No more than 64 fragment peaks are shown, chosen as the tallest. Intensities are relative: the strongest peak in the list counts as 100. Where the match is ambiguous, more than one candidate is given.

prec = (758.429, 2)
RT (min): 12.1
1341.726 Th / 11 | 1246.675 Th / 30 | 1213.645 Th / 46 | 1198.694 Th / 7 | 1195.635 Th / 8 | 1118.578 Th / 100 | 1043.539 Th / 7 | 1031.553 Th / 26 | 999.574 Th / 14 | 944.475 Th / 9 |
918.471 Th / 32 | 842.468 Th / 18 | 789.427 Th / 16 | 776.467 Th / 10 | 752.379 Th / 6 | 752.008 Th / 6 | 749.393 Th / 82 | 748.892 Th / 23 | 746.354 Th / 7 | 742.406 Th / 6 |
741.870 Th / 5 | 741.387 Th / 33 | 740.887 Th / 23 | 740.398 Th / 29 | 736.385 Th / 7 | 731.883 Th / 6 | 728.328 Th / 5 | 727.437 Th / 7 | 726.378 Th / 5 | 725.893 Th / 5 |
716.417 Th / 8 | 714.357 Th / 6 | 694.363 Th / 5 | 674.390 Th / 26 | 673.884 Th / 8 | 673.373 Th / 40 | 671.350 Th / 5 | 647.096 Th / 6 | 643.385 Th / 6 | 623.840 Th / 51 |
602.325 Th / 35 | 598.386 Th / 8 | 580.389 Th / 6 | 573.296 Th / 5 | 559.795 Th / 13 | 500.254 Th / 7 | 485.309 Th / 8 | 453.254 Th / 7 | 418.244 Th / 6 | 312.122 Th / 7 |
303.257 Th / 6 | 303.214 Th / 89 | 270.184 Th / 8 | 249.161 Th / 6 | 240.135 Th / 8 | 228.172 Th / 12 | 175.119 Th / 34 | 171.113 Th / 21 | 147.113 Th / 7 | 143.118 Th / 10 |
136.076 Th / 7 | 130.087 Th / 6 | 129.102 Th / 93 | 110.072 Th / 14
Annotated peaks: 175.119 = y1+ | 303.214 = y2+ | 418.244 = y3+ | 674.390 = y5+ | 789.427 = y6+ | 918.471 = y7+ | 1031.553 = y8+ | 1118.578 = y9+ | 559.795 = y9++ | 1246.675 = y10+ | 623.840 = y10++ | 673.373 = y11++ | 171.113 = b2+ | 270.184 = b3+ | 485.309 = b5+ | 598.386 = b6+ | 727.437 = b7+ | 842.468 = b8+ | 1213.645 = b11+ | 1341.726 = b12+ | 580.389 = b6-H2O+ | 1195.635 = b11-H2O+ | 143.118 = a2+ | 228.172 = int(VK)
Top hit: GLVKSLEDQKDKR
Reliability: 0.99
Chemical formula: C64H114N20O22
Monoisotopic mass: 1514.8417 Da
Matched intensity: 53%
Backbone bonds with an ion: 10 of 12
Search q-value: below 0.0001
Taxon: Akkermansia muciniphila
Measured neutral mass: 1514.843 Da

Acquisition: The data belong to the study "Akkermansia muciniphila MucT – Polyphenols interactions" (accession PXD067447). Sample species: Akkermansia muciniphila ATCC BAA-835. Conditions of this sample: strain: MucT (ATCC BAA-835); material: cells; medium: basal medium; treatment: vehicle control; time: 21 h. Proteolytic enzyme: trypsin. Acquired on Orbitrap Exploris 480 with HCD.